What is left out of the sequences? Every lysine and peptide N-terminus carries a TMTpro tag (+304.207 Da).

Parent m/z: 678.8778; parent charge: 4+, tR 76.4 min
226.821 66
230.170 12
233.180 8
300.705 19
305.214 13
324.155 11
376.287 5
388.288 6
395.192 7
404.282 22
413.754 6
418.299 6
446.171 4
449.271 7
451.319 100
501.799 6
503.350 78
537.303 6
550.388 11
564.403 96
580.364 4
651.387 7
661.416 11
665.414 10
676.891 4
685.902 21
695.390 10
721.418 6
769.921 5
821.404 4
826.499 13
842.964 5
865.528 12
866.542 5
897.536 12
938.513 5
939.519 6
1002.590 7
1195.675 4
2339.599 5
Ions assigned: 305.214 cleaved tag, 324.155 internal-PPE, 376.287 a1, 395.192 internal-PPEA, 404.282 b1, 446.171 internal-AMEN, 451.319 y1, 501.799 y6^2+, 503.350 b2, 550.388 y2, 665.414 y3, 676.891 y10-H2O^2+, 685.902 y10^2+, 721.418 y11^2+, 769.921 y12-NH3^2+, 826.499 b5, 842.964 y13^2+, 865.528 y5, 897.536 b6, 1002.590 y6
Suggested sequence: VVPPEAMENAPASLHSLDVK
Assignment confidence: near certain, 99%
Share of listed intensity explained: 54% | Backbone bonds with an ion: 12 of 19

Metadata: enzyme=trypsin. MS instrument: Orbitrap Fusion Lumos.